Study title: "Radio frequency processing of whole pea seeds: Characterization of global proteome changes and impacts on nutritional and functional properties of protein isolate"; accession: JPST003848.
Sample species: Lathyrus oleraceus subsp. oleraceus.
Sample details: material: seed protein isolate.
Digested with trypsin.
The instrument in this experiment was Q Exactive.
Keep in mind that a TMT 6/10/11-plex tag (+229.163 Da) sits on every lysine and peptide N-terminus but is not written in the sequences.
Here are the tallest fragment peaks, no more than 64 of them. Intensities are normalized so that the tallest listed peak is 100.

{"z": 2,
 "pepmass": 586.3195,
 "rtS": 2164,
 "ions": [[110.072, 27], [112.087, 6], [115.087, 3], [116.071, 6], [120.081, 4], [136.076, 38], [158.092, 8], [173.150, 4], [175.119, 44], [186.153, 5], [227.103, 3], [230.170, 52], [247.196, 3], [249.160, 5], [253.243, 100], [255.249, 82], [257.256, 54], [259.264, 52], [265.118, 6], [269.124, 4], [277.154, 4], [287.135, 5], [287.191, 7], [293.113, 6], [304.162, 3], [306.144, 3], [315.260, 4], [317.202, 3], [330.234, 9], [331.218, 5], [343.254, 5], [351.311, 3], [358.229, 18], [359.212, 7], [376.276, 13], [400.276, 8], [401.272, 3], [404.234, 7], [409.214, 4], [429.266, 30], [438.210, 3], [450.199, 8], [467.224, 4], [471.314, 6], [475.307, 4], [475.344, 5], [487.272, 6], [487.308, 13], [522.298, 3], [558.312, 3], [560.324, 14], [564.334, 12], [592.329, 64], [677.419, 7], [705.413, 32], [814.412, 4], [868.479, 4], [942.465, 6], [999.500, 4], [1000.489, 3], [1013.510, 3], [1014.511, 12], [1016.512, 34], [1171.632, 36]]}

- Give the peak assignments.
  175.119 [y1], 304.162 [y2], 467.224 [y3], 814.412 [y6], 287.191 [b1], 358.229 [b2], 429.266 [b3], 592.329 [b4], 705.413 [b5], 868.479 [b6], 158.092 [y1-NH3], 287.135 [y2-NH3], 450.199 [y3-NH3], 330.234 [a2], 401.272 [a3], 564.334 [a4], 677.419 [a5], 1171.632 [p], 306.144 [internal AAY], 112.087 [immonium R-NH3], 136.076 [immonium Y], 230.170 [tag ion]

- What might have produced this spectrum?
    GAAYLYER, 99%

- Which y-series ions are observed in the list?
  y1, y2, y3 and y6.

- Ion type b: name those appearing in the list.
  b1, b2, b3, b4, b5 and b6.

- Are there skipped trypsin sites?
  No missed sites.

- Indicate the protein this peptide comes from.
  HVA22-like protein (KIW84_051737, A0A9D4WKT4, Pisum sativum), residues 125 to 132.